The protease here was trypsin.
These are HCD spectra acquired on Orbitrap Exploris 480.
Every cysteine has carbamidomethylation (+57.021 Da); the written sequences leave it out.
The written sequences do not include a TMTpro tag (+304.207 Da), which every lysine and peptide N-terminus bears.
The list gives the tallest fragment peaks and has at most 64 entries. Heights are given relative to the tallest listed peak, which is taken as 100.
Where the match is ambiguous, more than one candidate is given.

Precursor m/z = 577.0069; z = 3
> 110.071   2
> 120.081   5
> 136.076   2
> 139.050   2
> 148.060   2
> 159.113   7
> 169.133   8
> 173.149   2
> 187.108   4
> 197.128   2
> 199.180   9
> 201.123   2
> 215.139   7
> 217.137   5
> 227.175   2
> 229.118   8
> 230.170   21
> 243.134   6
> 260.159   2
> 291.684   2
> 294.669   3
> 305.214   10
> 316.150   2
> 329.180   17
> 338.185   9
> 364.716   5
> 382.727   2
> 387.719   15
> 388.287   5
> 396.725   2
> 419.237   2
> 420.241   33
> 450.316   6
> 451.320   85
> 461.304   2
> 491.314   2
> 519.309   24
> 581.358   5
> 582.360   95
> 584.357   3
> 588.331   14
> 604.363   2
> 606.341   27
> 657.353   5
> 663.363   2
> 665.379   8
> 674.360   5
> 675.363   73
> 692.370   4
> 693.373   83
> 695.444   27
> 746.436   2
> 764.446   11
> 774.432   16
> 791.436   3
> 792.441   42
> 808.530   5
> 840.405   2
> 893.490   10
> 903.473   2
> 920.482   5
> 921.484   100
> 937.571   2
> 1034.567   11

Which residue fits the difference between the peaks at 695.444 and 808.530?
It works out to 113.086, which fits leucine or isoleucine (L/I) (residue mass 113.084).

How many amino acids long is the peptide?
10 amino acid residues.

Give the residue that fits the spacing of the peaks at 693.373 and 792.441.
The residue matching the gap of 99.068 is valine (V), residue mass 99.068.

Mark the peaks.
* 159.113 = VS-CO internal
* 187.108 = VS internal
* 199.180 = LL-CO internal
* 201.123 = VE-CO internal
* 215.139 = EL-CO internal
* 227.175 = LL internal
* 229.118 = VE internal
* 243.134 = EL internal
* 291.684 = y2++
* 305.214 = cleaved tag
* 316.150 = SVE internal
* 420.241 = b1
* 451.320 = y1
* 491.314 = a2
* 519.309 = b2
* 582.360 = y2
* 588.331 = b3-H2O
* 606.341 = b3
* 665.379 = a4
* 675.363 = b4-H2O
* 693.373 = b4
* 695.444 = y3
* 764.446 = a5
* 774.432 = b5-H2O
* 792.441 = b5
* 808.530 = y4
* 893.490 = a6
* 903.473 = b6-H2O
* 921.484 = b6
* 937.571 = y5
* 1034.567 = b7

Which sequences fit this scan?
DVSSVELLMK
How sure: 0.99

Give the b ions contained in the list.
b1, b2, b3, b4, b5, b6 and b7.

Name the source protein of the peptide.
Spectrin beta chain, erythrocytic (SPTB, P11277), residues 1934 to 1943.

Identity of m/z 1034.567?
The peak at m/z 1034.567 comes from b7, that is, the first 7 residues (DVSSVEL), charge 1+.